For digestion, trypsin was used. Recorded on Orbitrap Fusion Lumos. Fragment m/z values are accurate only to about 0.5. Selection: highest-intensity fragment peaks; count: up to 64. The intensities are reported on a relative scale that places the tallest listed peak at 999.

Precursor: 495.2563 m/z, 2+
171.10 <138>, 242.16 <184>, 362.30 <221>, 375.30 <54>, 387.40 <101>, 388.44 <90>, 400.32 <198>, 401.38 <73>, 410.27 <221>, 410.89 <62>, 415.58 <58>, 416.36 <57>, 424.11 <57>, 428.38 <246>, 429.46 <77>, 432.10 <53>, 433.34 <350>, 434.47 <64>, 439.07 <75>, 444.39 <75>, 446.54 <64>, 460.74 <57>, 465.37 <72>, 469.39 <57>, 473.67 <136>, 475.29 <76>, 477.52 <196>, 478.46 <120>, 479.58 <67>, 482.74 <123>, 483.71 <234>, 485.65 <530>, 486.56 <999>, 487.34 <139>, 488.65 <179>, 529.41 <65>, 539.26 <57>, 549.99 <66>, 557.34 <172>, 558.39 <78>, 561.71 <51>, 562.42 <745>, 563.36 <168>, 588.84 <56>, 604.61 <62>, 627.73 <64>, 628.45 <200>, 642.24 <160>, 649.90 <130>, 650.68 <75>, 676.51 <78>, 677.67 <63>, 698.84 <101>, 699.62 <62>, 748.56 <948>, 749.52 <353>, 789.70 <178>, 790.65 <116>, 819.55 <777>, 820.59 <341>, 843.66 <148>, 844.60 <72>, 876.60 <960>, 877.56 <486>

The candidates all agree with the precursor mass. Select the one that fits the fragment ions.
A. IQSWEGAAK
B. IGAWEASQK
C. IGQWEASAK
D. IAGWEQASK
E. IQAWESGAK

(B)

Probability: 99%
Peak labels:
ion	m/z
b_2+	171.10
b_3+	242.16
y_3+	362.30
a_4+	400.32
b_4-H2O+ or y_7++	410.27
b_4+	428.38
b_4+ iso1	429.46
y_4+	433.34
y_4+ iso1	434.47
prec-H2O++	486.56
a_5+	529.41
b_5+	557.34
b_5+ iso1	558.39
y_5+	562.42
y_5+ iso1	563.36
b_6+	628.45
y_6+	748.56
y_6+ iso1	749.52
y_7+	819.55
y_7+ iso1	820.59
b_8+	843.66
b_8+ iso1	844.60
y_8+	876.60
y_8+ iso1	877.56